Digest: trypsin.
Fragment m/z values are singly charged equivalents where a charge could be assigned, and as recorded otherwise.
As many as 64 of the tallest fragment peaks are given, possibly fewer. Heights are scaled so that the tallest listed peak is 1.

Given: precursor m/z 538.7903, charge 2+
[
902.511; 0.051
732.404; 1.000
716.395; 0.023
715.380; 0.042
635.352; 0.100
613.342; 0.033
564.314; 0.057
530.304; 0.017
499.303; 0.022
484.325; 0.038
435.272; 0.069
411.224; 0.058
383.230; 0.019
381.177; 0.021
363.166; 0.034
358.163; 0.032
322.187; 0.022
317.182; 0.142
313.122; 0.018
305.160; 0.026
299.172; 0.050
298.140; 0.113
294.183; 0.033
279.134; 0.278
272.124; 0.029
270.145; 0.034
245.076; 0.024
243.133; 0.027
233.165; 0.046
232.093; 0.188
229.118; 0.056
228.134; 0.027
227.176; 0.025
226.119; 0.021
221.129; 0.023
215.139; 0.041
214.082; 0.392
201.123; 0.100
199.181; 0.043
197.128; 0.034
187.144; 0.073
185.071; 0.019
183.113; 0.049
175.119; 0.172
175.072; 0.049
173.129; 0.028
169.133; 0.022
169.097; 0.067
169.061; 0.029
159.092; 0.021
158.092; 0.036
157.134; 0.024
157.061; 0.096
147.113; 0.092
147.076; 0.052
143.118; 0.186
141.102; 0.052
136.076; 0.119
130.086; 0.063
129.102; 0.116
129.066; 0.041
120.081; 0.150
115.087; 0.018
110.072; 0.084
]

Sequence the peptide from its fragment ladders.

Precursor: m/z 538.7903; charge: 2+; neutral mass: 1075.566 Da.

y ions read from the C-terminal end; the starting point is water plus a proton (19.018):
y1 175.119: +156.101 = R
y2 322.187: +147.068 = F
y3 435.272: +113.085 = L/I
y4 564.314: +129.042 = E
y5 635.352: +71.038 = A
y6 732.404: +97.052 = P
y8 902.511: +170.107 = tentatively A + V, or G + L/I, order unknown
Going from the last y ion to the whole peptide (MH+): 174.06 = tentatively S + S

b series, read from the N-terminus, beginning at a proton (1.007):
b2 175.072: +174.065 = tentatively S + S
b3 232.093: +57.021 = G

Between the cleavages of b 232.093 and y 732.404, by the precursor mass: 113.08 = L/I

So far the sequence reads {174.065}GLPAELFR, with masses in place of the unread parts. L = Leu or Ile.

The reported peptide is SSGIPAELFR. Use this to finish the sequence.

174.065: SS, 174.064 by calculation
Its calculated mass is 1075.566 Da, and the precursor gives 1075.566.

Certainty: 0.99
Ions assigned: Imm-F at 120.08, internal PA-CO at 141.10, a2 at 147.08, b2-H2O at 157.06, y1-NH3 at 158.09, internal PA at 169.10, b2 at 175.07, y1 at 175.12, b3-H2O at 214.08, internal EL-CO at 215.14, b3 at 232.09, internal EL at 243.13, internal PAE at 298.14, y2-NH3 at 305.16, y2 at 322.19, internal IPAE at 411.22, y3 at 435.27, y4 at 564.31, y5 at 635.35, y6-NH3 at 715.38, y6 at 732.40, y8 at 902.51